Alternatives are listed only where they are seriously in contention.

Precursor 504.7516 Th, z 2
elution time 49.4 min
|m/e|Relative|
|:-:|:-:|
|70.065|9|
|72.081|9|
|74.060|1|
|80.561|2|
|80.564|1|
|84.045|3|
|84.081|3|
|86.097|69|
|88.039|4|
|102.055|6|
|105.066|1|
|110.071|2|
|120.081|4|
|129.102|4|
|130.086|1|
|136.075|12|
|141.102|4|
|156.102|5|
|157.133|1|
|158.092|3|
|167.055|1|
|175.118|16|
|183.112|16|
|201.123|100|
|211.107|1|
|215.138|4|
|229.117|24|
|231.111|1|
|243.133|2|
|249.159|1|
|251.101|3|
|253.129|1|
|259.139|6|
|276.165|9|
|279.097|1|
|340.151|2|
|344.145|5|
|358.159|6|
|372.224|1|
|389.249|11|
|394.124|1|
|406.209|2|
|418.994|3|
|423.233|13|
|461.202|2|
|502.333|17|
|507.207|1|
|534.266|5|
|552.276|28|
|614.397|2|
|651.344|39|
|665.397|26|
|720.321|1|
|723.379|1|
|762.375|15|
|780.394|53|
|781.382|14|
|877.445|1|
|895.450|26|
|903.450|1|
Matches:
#1 DIEVEFTR	99%
Mods: none
Formula: C44H69N11O16
Error: -3.7 ppm
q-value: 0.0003
Species: Schistosoma mansoni
Measured neutral mass: 1007.489 Da
Ions assigned: Imm-V at 72.08; Imm-T at 74.06; Imm-E-H2O at 84.05; Imm-L/I at 86.10; a(1) at 88.04; Imm-E at 102.06; Imm-F at 120.08; y(1)-NH3 at 158.09; y(1) at 175.12; a(2) at 201.12; b(2)-H2O at 211.11; int IE-CO at 215.14; b(2) at 229.12; int IE at 243.13; y(2)-NH3 at 259.14; y(2) at 276.17; b(3)-H2O at 340.15; b(3) at 358.16; y(3)-NH3 at 406.21; y(3) at 423.23; y(4)-H2O at 534.27; y(4) at 552.28; y(5) at 651.34; y(6)-H2O at 762.38
Likely also present: LDDYLLTR/2 at m/z 504.77, with b(3) at 344.15; y(3) at 389.25; y(4) at 502.33; b(4) at 507.21; y(5) at 665.40; y(7) at 895.45

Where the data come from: The sample originates from Schistosoma mansoni. Proteolysis: trypsin. For these measurements the instrument was Q Exactive HF.